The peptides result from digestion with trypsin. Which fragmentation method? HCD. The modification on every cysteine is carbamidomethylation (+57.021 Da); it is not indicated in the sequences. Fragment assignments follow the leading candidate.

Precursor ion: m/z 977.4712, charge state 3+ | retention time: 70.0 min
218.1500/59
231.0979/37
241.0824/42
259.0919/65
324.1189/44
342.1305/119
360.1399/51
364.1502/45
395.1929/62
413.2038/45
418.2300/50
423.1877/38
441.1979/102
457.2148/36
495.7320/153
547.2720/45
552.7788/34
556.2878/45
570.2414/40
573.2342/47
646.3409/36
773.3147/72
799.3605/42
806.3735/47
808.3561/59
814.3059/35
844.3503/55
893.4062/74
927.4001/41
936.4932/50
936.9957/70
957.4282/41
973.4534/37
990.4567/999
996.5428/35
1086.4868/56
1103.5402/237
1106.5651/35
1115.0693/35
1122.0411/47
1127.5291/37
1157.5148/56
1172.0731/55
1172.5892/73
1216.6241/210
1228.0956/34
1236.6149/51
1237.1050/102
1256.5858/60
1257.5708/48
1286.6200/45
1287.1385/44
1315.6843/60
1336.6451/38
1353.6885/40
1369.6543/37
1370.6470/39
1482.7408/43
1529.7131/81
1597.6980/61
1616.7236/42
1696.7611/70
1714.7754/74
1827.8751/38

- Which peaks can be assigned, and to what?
  218.15 is y2; 231.10 is a2; 241.08 is b2-H2O; 259.09 is b2; 342.13 is b3-H2O; 360.14 is b3; 418.23 is y4; 441.20 is b4-H2O; 457.21 is internal-RNDA; 495.73 is y9++; 547.27 is y5; 570.24 is b5-H2O; 573.23 is internal-PSCVE; 646.34 is y6; 806.37 is y7; 808.36 is b14++; 814.31 is b7-H2O; 893.41 is y8; 927.40 is b8-H2O; 990.46 is y9; 1103.54 is y10; 1172.07 is y21++; 1216.62 is y11; 1228.10 is y22-NH3++; 1315.68 is y12; 1597.70 is b14-H2O; 1696.76 is b15-H2O; 1714.78 is b15; 1827.88 is b16

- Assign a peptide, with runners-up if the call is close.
  EETVEDEIDVRNDAVILPSCVEAEAK (prob. 0.99)

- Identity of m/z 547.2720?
  That peak, m/z 547.2720, is y5: the last 5 residues (EAEAK), charge 1+.

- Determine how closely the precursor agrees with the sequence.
  The calculated m/z is 977.4694, so the error is +1.9 ppm.

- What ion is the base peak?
  m/z 990.4567 is assigned as y9, that is, the last 9 residues (PSCVEAEAK), charge 1+.